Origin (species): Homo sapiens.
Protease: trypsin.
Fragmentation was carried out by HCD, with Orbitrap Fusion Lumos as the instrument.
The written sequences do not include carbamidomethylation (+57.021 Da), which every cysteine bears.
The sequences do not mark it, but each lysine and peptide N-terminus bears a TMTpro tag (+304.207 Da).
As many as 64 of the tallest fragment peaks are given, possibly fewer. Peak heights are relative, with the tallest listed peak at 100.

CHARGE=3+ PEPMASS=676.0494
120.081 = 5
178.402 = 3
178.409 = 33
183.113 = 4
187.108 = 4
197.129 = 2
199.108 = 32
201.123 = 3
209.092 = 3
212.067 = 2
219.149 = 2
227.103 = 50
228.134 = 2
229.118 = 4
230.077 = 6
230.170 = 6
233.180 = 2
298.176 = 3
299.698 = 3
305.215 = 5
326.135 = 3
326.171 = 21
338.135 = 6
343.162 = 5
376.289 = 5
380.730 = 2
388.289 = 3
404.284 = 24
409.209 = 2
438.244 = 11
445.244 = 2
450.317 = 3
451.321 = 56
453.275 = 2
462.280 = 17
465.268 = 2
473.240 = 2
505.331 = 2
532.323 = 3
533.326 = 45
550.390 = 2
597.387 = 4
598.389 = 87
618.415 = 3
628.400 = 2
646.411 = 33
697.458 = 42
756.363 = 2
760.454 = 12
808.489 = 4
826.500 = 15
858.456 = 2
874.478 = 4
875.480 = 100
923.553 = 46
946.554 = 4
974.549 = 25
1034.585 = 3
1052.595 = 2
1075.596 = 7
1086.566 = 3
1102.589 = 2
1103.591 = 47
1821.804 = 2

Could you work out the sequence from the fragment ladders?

Precursor at m/z 676.0494 and 3+, hence neutral mass 2025.126 Da.

y-ion ladder, read starting at the C-terminus, from H2O plus a proton (19.018):
y1 451.321: +432.303 = K(+304.21)
y2 598.389: +147.068 = F
y3 697.458: +99.069 = V
y4 826.500: +129.042 = E
y5 923.553: +97.053 = P
y6 1052.595: +129.042 = E
Final y -> MH+: 973.54 = an unread stretch

b series read N-terminus first; origin at a proton (1.007):
b1 404.284: +403.277 = V with the terminal +304.21
b2 533.326: +129.042 = E
b3 646.411: +113.085 = L/I
b4 760.454: +114.043 = N
b5 875.480: +115.026 = D
b6 974.549: +99.069 = V
b7 1103.591: +129.042 = E

The spectrum is assigned to VEINDVEPEVFK, calculated mass 2025.128 Da. The mass differences alone cannot distinguish L from I.

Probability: 99%
Explained peaks: 120.081 = F immonium, 199.108 = EP-CO internal, 201.123 = VE-CO internal, 209.092 = EP-H2O internal, 227.103 = EP internal, 228.134 = IN internal, 229.118 = VE internal, 230.077 = ND internal, 299.698 = y(2)++, 305.215 = cleaved tag, 326.171 = VEP internal, 343.162 = IND internal, 376.289 = a(1), 404.284 = b(1), 451.321 = y(1), 453.275 = y(5)-H2O++, 462.280 = y(5)++, 473.240 = PEVF internal, 505.331 = a(2), 533.326 = b(2), 598.389 = y(2), 618.415 = a(3), 628.400 = b(3)-H2O, 646.411 = b(3), 697.458 = y(3), 760.454 = b(4), 808.489 = y(4)-H2O, 826.500 = y(4), 858.456 = b(5)-NH3, 875.480 = b(5), 923.553 = y(5), 946.554 = a(6), 974.549 = b(6), 1034.585 = y(6)-H2O, 1052.595 = y(6), 1075.596 = a(7), 1086.566 = b(7)-NH3, 1103.591 = b(7)